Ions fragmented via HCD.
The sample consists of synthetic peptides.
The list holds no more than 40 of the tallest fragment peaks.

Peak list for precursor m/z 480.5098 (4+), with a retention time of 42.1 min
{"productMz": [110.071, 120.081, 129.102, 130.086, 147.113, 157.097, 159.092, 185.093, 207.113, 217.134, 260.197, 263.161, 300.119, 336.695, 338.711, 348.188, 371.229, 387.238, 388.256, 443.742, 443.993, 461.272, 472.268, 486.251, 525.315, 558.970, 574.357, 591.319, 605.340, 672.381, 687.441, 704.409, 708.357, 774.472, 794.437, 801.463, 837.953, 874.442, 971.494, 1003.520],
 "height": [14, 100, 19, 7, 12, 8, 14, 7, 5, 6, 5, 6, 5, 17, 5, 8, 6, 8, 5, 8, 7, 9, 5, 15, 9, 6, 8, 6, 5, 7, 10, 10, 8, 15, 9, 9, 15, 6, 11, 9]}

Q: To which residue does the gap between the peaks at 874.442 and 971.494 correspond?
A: That is a gap of 97.052, so it matches proline (P) (residue mass 97.053).

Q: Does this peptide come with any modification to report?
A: No.

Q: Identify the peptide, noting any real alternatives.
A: FPSFLRTVPSDFHQIK, probability 0.99

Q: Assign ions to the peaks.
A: 110.071 immonium H; 120.081 immonium F; 129.102 y1-18; 130.086 y1-17; 147.113 y1; 157.097 internal PS-28; 185.093 internal PS; 217.134 a2; 260.197 y2; 263.161 y4^2+; 300.119 internal PSD; 336.695 y5^2+; 371.229 y3-17; 388.256 y3; 443.742 y15^4+; 443.993 y15^4+ isotope; 486.251 y8^2+; 525.315 y4; 558.970 y14^3+; 591.319 y15^3+; 672.381 y5; 794.437 y13^2+; 837.953 y14^2+; 874.442 y7; 971.494 y8